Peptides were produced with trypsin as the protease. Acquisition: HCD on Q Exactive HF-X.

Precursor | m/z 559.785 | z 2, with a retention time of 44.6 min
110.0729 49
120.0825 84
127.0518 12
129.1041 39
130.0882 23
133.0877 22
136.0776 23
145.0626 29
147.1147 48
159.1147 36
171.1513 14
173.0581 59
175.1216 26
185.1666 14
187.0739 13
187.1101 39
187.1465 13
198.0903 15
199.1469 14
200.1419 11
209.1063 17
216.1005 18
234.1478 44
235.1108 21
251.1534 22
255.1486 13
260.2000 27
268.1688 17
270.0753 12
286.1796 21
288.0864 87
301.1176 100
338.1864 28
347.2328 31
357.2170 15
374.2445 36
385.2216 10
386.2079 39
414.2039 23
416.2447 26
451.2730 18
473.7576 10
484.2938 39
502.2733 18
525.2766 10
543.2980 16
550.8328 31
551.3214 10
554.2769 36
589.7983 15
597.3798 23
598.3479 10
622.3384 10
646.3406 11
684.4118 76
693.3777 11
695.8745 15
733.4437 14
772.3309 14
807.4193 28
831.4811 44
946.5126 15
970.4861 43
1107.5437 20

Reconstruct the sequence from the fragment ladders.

The 2+ precursor at m/z 559.785 corresponds to a neutral mass of 1117.555 Da.

y series (read from the C-terminus; start 19.018, water plus a proton):
y1 147.1147: +128.0969 = K
y2 234.1478: +87.0331 = S
y3 347.2328: +113.0850 = L/I
y4 484.2938: +137.0610 = H
y5 597.3798: +113.0860 = L/I
y6 684.4118: +87.0320 = S
y7 831.4811: +147.0693 = F
y8 946.5126: +115.0315 = D
The whole peptide (MH+) lies 172.05 above the last y ion, matching a gap that could be D + G

From the N-terminus, the b series, with one proton (1.007) as its origin:
b2 173.0581: +172.0508 = a gap that could be D + G
b3 288.0864: +115.0283 = D
b(n) 772.3309: +484.2445 = a stretch that the mass alone does not identify
Mass difference, last b ion to MH+ minus H2O: 328.22 = a stretch that the mass alone does not identify

From these steps alone: [172.0508]DFSLHLSK. Mass does not tell L from I, so L stands for either.

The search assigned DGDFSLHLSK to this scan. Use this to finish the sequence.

The gap of 172.0508 is DG, calculated 172.048.
Total: 1117.540 Da calculated, 1117.555 Da from the precursor.

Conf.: 99%
Labelled peaks:
- y1, 147.11
- y2, 234.15
- y3, 347.23
- y4, 484.29
- y5, 597.38
- y6, 684.41
- y7, 831.48
- y7(2+), 416.24
- y8, 946.51
- y8(2+), 473.76
- y9(2+), 502.27
- b2, 173.06
- b3, 288.09
- b7, 772.33
- y1-H2O, 129.10
- y1-NH3, 130.09
- b3-H2O, 270.08
- a2, 145.06
- int FS, 235.11
- int LH, 251.15
- int SLH, 338.19
- int SLHL, 451.27
- imm H, 110.07
- imm F, 120.08